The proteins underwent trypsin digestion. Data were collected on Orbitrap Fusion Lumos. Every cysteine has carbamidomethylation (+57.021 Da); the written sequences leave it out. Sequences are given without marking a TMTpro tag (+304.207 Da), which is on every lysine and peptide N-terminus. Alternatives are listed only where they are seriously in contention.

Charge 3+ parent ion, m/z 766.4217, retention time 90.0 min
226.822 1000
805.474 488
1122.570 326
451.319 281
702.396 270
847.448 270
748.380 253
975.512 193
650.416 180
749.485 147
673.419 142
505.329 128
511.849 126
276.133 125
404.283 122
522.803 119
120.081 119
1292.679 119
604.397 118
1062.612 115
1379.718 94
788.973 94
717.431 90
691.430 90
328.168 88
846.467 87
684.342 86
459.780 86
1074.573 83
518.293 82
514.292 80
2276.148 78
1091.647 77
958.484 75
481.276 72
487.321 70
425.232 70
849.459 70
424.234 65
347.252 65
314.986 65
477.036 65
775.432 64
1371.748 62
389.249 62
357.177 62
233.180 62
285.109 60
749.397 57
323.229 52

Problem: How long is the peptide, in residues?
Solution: 18 residues in total.

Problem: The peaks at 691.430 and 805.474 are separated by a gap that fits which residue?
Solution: Delta = 114.044; match: asparagine (N) (residue mass 114.043).

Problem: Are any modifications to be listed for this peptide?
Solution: No modification to report.

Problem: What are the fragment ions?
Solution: 389.249 y3 +TIR | 518.293 y4 +E | 748.380 y6 +TE | 847.448 y7 +V | 424.234 y7++ | 975.512 y8 +Q | 1122.570 y9 +F | 1292.679 y11 +GI | 1379.718 y12 +S | 404.283 b1 +V | 505.329 b2 +T | 604.397 b3 +V | 691.430 b4 +S | 805.474 b5 +N | 1062.612 b8 +LSG | 958.484 y8-NH3 | 487.321 b2-H2O | 673.419 b4-H2O | 276.133 internal FQ | 120.081 F immonium

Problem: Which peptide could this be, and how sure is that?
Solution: VTVSNLSGIFQVTEETIR
How sure: 0.90

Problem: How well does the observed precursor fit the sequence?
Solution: The error is -7.2 ppm relative to the theoretical m/z of 766.4272.

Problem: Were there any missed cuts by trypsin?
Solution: Missed cleavages: none.

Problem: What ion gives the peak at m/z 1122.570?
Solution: m/z 1122.570 is assigned as y9, that is, the last 9 residues (FQVTEETIR), charge 1+.